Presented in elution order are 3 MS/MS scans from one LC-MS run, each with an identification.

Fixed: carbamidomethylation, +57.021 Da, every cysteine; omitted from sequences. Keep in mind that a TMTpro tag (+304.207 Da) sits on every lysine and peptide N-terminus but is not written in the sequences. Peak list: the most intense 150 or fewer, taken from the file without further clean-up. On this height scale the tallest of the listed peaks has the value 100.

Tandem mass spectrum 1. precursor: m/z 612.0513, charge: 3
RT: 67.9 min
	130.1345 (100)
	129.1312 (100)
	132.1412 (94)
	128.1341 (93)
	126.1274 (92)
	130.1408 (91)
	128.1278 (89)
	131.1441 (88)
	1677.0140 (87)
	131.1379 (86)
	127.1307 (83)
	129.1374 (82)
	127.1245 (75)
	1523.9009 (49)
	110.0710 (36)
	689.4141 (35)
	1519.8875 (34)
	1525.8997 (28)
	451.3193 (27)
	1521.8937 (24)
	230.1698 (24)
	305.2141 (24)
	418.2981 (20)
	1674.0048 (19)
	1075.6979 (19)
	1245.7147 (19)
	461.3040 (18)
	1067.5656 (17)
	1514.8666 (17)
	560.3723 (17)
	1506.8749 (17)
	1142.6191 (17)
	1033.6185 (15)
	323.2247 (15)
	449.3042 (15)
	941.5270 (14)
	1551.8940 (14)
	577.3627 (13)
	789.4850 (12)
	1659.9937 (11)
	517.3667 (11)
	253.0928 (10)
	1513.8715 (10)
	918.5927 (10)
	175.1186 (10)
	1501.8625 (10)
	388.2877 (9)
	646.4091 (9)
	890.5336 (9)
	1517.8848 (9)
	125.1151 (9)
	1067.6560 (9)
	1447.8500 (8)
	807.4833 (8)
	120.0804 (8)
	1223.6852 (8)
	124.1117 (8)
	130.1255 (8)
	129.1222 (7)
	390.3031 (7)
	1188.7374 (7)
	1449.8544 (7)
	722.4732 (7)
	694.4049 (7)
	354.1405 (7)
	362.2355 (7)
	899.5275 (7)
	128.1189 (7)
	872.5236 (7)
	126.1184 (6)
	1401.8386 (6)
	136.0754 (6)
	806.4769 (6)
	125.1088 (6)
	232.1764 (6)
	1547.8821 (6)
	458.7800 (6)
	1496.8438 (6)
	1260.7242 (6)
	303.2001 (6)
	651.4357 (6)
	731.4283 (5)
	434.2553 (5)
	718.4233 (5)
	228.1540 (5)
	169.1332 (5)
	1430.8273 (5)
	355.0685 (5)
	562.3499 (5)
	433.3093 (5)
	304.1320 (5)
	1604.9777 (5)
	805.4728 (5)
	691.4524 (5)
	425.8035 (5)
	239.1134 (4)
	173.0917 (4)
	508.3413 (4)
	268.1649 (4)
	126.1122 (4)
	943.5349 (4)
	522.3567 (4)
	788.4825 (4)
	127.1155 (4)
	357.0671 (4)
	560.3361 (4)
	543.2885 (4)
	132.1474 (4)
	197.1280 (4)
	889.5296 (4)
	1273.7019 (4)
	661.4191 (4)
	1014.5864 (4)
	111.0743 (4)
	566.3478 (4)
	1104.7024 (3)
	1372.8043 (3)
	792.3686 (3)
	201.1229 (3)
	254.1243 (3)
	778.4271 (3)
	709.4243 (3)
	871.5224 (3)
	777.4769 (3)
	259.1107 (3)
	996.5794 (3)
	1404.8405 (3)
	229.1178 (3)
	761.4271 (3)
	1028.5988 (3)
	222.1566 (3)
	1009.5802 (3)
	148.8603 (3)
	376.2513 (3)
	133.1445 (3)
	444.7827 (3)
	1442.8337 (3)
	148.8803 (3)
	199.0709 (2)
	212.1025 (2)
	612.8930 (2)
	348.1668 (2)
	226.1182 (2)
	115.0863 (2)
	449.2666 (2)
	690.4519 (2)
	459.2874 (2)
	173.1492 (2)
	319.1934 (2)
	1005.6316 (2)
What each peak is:
| m/z | ion |
|---|---|
| 451.3193 | y1 |
| 651.4357 | y3 |
| 722.4732 | y4 |
| 918.5927 | y6 |
| 1188.7374 | y8 |
| 418.2981 | b1 |
| 517.3667 | b2 |
| 646.4091 | b3 |
| 458.7800 | b5^2 |
| 433.3093 | y1-18 |
| 899.5275 | b5-17 |
| 996.5794 | b6-17 |
| 390.3031 | a1 |
| 305.2141 | intact tag |
| 126.1184 | tag reporter |
| 126.1274 | tag reporter |
| 127.1245 | tag reporter |
| 127.1307 | tag reporter |
| 128.1278 | tag reporter |
| 128.1341 | tag reporter |
| 129.1312 | tag reporter |
| 129.1374 | tag reporter |
| 130.1345 | tag reporter |
| 130.1408 | tag reporter |
| 131.1379 | tag reporter |
| 131.1441 | tag reporter |
| 132.1412 | tag reporter |
| 132.1474 | tag reporter |
| 133.1445 | tag reporter |
Proposed peptides: {"LVENRPVALSK": 0.90}

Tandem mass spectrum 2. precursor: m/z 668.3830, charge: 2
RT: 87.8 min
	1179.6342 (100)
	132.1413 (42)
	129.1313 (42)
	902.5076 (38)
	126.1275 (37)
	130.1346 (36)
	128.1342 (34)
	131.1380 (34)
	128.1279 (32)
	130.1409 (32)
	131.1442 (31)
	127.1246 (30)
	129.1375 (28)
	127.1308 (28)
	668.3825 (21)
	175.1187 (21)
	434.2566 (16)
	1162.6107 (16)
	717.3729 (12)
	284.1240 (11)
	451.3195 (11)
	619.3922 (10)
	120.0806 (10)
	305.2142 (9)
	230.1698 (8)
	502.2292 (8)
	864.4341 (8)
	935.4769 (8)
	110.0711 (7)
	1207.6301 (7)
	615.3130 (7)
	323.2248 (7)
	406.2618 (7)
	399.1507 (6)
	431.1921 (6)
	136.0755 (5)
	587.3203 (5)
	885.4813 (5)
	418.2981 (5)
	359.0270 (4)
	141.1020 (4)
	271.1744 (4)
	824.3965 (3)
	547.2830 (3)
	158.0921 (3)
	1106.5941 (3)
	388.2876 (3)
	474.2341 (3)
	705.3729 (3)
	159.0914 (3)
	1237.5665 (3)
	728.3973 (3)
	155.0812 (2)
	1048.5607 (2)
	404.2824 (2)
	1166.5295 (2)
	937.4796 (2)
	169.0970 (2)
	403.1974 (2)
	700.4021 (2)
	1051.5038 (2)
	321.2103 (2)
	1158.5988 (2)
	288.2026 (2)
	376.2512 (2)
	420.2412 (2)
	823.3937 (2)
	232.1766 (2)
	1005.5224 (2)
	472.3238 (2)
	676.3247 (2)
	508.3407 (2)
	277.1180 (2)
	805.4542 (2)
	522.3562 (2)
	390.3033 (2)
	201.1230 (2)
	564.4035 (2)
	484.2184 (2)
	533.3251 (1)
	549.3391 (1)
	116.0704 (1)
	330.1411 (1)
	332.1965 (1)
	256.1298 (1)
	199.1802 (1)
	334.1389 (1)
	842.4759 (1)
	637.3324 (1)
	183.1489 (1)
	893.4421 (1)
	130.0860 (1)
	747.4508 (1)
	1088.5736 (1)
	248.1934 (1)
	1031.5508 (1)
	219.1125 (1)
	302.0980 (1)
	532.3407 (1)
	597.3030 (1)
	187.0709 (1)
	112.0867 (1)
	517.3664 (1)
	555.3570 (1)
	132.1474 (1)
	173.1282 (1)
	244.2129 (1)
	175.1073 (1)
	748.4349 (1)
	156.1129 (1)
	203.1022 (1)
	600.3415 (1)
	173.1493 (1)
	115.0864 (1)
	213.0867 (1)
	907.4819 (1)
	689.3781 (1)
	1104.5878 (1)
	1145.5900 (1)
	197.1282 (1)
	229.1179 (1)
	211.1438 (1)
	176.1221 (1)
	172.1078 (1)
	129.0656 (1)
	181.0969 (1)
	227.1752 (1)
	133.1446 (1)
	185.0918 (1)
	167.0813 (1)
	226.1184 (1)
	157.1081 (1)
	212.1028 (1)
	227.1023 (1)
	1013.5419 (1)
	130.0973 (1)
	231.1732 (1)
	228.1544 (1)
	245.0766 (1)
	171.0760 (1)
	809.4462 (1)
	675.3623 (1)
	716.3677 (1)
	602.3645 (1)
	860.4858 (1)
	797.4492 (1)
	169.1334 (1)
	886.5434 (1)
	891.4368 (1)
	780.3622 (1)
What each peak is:
| m/z | ion |
|---|---|
| 175.1187 | y1 |
| 288.2026 | y2 |
| 472.3238 | y4 |
| 619.3922 | y5 |
| 748.4349 | y6 |
| 805.4542 | y7 |
| 902.5076 | y8 |
| 434.2566 | b1 |
| 717.3729 | b4 |
| 864.4341 | b5 |
| 935.4769 | b6 |
| 1048.5607 | b7 |
| 157.1081 | y1-18 |
| 158.0921 | y1-17 |
| 271.1744 | y2-17 |
| 228.1544 | y4-17^2 |
| 602.3645 | y5-17 |
| 885.4813 | y8-17 |
| 406.2618 | a1 |
| 689.3781 | a4 |
| 907.4819 | a6 |
| 668.3825 | prec^2 |
| 284.1240 | PGE internal |
| 332.1965 | FAL internal |
| 334.1389 | GEF internal |
| 431.1921 | PGEF internal |
| 502.2292 | PGEFA internal |
| 615.3130 | PGEFAL internal |
| 112.0867 | imm R-17 |
| 120.0806 | imm F |
| 305.2142 | intact tag |
| 126.1275 | tag reporter |
| 127.1246 | tag reporter |
| 127.1308 | tag reporter |
| 128.1279 | tag reporter |
| 128.1342 | tag reporter |
| 129.1313 | tag reporter |
| 129.1375 | tag reporter |
| 130.1346 | tag reporter |
| 130.1409 | tag reporter |
| 131.1380 | tag reporter |
| 131.1442 | tag reporter |
| 132.1413 | tag reporter |
| 132.1474 | tag reporter |
| 133.1446 | tag reporter |
| 176.1221 | y1 13C |
Proposed peptides: {"EPGEFALLR": 0.99}

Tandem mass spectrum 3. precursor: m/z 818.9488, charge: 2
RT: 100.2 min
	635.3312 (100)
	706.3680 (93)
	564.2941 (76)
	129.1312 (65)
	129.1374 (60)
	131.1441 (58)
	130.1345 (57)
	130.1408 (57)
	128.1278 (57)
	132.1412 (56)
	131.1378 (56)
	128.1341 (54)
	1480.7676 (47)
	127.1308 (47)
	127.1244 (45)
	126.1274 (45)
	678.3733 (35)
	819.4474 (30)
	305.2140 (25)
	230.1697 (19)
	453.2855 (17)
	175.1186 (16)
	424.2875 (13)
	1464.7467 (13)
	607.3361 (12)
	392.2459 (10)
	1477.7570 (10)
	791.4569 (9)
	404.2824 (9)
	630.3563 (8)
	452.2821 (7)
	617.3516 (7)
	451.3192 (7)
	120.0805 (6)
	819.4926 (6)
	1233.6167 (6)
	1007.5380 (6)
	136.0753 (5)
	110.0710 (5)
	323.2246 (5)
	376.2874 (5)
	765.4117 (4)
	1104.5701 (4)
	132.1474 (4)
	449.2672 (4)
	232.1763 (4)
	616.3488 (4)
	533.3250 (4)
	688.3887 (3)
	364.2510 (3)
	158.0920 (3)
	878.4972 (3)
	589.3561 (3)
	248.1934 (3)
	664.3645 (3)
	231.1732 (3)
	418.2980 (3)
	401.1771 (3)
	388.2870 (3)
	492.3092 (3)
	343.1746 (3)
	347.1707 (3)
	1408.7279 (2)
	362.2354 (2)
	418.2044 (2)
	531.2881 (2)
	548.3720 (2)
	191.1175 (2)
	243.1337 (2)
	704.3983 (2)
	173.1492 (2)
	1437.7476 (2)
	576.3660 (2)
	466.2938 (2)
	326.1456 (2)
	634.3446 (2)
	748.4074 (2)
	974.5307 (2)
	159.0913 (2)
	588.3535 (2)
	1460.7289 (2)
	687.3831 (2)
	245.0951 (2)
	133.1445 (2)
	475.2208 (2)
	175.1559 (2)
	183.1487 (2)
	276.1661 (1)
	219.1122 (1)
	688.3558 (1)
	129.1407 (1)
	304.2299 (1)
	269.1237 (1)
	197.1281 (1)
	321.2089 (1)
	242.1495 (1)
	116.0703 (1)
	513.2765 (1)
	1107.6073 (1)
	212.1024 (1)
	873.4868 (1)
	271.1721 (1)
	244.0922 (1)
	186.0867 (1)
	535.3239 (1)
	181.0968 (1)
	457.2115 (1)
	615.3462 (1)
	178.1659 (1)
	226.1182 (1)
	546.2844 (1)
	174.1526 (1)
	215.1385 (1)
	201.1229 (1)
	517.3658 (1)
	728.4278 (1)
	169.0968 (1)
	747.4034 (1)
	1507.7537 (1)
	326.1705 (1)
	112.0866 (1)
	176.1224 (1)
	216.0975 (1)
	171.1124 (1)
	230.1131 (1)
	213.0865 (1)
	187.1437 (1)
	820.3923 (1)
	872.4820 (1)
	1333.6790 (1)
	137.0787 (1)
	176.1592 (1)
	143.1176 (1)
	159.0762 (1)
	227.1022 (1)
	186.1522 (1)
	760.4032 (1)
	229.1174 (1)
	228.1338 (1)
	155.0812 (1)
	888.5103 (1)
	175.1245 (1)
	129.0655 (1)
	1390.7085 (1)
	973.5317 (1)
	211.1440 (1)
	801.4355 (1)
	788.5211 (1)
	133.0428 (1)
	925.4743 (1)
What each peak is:
| m/z | ion |
|---|---|
| 175.1186 | y1 |
| 418.2044 | y3 |
| 531.2881 | y4 |
| 630.3563 | y5 |
| 872.4820 | y7 |
| 973.5317 | y8 |
| 1104.5701 | y9 |
| 1233.6167 | y10 |
| 404.2824 | b1 |
| 533.3250 | b2 |
| 664.3645 | b3 |
| 765.4117 | b4 |
| 878.4972 | b5 |
| 1007.5380 | b6 |
| 158.0920 | y1-17 |
| 401.1771 | y3-17 |
| 513.2765 | y4-18 |
| 747.4034 | b4-18 |
| 376.2874 | a1 |
| 112.0866 | imm R-17 |
| 305.2140 | intact tag |
| 126.1274 | tag reporter |
| 127.1244 | tag reporter |
| 127.1308 | tag reporter |
| 128.1278 | tag reporter |
| 128.1341 | tag reporter |
| 129.1312 | tag reporter |
| 129.1374 | tag reporter |
| 129.1407 | tag reporter |
| 130.1345 | tag reporter |
| 130.1408 | tag reporter |
| 131.1378 | tag reporter |
| 131.1441 | tag reporter |
| 132.1412 | tag reporter |
| 132.1474 | tag reporter |
| 133.1445 | tag reporter |
| 176.1224 | y1 13C |
Proposed peptides: {"VEMTLEVLNER": 0.90}

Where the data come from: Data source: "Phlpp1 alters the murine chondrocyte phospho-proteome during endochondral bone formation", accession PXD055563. The sample was prepared from Mus musculus. Conditions of this sample: material: chondrocytes; extract: total protein (unenriched); fraction: 01. The protein sample was treated with trypsin for digestion. What were the spectra measured on? Orbitrap Fusion Lumos.